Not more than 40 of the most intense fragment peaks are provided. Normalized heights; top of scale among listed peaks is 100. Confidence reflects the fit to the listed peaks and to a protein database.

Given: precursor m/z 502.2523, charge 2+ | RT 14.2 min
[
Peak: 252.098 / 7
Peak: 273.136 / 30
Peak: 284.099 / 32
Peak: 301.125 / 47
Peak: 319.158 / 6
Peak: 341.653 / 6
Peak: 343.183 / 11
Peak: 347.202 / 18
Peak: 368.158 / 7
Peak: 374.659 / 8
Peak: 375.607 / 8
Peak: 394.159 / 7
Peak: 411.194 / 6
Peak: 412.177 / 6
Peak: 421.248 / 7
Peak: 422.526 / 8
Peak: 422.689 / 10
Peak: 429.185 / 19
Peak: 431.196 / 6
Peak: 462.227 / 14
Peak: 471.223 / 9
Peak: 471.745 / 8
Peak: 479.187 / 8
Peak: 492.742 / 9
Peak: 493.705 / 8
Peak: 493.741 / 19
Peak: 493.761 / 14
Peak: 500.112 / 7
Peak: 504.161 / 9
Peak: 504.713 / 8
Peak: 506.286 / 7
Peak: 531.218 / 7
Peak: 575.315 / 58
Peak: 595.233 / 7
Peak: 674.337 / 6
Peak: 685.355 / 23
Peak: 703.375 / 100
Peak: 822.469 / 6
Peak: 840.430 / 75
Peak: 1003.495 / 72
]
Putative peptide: YHQLDATR [0.99]
Error: +1.7 ppm | Cleavages seen: 5 of 7 | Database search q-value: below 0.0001 | Protein's organism: Caulobacter vibrioides | Neutral mass: 1002.490 Da | Order not shown by the fragments: A6-R8
Identified fragments: a2 273.136; b2 301.125; y6-H2O++ 343.183; y3 347.202; b3 429.185; y4 462.227; prec-NH3++ 493.741; y5 575.315; y6-H2O 685.355; y6 703.375; y7 840.430; prec 1003.495

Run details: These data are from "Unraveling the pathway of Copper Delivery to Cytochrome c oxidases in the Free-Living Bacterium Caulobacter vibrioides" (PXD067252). Sample from Caulobacter vibrioides NA1000. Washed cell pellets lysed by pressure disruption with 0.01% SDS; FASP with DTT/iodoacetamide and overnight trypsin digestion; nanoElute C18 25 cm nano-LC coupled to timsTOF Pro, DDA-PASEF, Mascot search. Sample details: strain: NA1000; material: whole cells. For digestion, trypsin was used. Run on timsTOF Pro.